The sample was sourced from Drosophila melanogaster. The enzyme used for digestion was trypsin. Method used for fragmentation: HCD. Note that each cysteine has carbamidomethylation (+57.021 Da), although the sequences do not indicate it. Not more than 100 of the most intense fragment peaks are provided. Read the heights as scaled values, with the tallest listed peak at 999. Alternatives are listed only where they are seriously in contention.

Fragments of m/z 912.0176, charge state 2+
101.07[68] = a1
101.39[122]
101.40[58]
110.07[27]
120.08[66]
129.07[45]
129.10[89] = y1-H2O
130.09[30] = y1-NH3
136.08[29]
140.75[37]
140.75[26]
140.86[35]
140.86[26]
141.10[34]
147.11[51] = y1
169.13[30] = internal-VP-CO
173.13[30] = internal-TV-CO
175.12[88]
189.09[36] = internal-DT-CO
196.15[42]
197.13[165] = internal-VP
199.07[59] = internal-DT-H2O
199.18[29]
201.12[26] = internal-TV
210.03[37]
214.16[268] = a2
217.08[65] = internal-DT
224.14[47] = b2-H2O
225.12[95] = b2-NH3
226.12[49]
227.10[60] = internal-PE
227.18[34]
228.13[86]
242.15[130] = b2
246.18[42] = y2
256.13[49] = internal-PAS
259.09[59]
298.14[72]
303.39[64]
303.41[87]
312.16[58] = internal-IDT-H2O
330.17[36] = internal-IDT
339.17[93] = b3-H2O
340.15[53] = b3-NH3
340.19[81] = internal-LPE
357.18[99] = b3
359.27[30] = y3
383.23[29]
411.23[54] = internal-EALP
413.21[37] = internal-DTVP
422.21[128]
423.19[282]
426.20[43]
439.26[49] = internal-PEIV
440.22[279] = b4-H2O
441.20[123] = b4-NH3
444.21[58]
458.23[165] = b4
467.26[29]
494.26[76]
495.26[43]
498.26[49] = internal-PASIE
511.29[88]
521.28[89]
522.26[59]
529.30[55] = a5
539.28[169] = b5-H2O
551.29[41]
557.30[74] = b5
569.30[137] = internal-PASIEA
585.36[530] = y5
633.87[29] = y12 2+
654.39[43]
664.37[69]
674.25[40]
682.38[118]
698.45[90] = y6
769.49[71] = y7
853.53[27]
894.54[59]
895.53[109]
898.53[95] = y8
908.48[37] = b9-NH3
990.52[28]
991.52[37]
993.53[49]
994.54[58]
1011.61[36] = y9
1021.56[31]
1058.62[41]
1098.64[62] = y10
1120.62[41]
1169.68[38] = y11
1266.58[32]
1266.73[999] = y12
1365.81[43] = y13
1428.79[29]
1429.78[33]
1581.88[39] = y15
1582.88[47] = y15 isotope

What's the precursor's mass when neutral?
Multiplying (m/z − 1.00728) by 2 gives a neutral mass of 1822.021 Da.

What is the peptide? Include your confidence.
QIDTVPASIEALPEIVK
Assignment confidence: confident